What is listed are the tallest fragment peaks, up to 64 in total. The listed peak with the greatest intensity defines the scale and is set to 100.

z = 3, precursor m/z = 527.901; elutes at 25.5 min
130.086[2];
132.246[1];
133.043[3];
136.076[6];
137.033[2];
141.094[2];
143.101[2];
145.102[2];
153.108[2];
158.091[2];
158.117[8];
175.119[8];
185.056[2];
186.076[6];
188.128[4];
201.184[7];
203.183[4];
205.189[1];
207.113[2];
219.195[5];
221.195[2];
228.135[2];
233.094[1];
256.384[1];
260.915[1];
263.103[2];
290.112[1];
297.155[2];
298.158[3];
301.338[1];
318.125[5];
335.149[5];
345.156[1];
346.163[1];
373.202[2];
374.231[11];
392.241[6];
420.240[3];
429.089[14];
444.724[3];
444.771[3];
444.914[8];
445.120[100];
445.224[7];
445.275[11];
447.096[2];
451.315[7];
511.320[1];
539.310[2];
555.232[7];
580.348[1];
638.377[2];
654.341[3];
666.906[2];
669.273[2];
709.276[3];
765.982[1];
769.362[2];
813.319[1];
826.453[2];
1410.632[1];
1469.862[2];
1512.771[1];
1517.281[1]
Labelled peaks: {"y1 +R": 175.119, "y2 +C(cam)": 335.149, "y4 +GY": 555.232, "y5 +N": 669.273, "y7 +SG": 813.319, "b1 +(itraq8)-S": 392.241, "b2 +F": 539.310, "b3 +D": 654.341, "b4 +D": 769.362, "y1-NH3": 158.091, "y2-NH3": 318.125, "y6-NH3": 709.276, "a2": 511.320, "immonium C(cam)": 133.043, "immonium Y": 136.076}
Putative peptide: (itraq8)-SFDDSGNGYC(cam)R (0.99)
Intensity explained: 18%
Protein match: Fatty acid synthase (Fasn, P12785)
Neutral mass: 1580.681 Da
Residues the ladder does not order: S5-G6, G8-Y9

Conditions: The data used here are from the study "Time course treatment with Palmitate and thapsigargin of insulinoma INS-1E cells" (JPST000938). Sampled organism(s): Rattus rattus. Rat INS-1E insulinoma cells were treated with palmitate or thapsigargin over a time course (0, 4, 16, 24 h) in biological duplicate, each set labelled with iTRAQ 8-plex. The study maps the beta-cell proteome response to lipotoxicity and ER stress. Recorded for this sample: material: INS-1E insulinoma cells; strain: INS-1E. Proteins were cut into peptides with trypsin. Instrument: LTQ Orbitrap Velos (fragmentation by HCD).